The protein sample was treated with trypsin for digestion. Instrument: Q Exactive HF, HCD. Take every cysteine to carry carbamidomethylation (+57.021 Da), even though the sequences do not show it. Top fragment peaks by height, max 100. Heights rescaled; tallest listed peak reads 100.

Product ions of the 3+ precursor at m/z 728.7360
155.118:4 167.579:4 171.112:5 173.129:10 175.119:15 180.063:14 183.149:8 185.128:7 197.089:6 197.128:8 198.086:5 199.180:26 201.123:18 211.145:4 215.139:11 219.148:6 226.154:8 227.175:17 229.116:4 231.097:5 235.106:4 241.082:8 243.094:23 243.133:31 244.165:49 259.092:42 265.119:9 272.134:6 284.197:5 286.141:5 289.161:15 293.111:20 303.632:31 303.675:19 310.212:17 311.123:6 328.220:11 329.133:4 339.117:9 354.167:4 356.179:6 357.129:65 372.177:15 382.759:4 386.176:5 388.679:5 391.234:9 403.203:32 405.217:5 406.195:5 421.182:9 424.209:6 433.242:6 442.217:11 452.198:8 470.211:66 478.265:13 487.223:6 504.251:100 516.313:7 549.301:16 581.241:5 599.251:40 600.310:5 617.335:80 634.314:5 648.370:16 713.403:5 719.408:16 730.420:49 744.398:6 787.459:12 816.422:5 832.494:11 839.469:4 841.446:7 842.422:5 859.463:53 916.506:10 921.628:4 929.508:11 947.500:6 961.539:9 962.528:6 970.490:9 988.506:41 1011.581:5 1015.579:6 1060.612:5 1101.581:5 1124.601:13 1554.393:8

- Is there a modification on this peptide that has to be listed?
  No.

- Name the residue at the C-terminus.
  Lysine, written K.

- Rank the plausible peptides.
  ILTVGGTAYAIYELAVASFPK
Conf.: very high, 99%

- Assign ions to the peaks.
  244.165 y2
391.234 y3
478.265 y4
549.301 y5
648.370 y6
719.408 y7
832.494 y8
961.539 y9
1124.601 y10
227.175 b2
328.220 b3
1060.612 b11
226.154 y2-H2O
842.422 y16-NH3++
310.212 b3-H2O
929.508 b10-H2O
199.180 a2

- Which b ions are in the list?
  b2, b3 and b11.

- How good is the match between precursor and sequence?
  By calculation the m/z is 728.7365, which means an error of -0.7 ppm.

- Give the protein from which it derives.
  Cytochrome c oxidase subunit 7A2, mitochondrial (COX7A2, P14406, Homo sapiens), residues 60 to 80.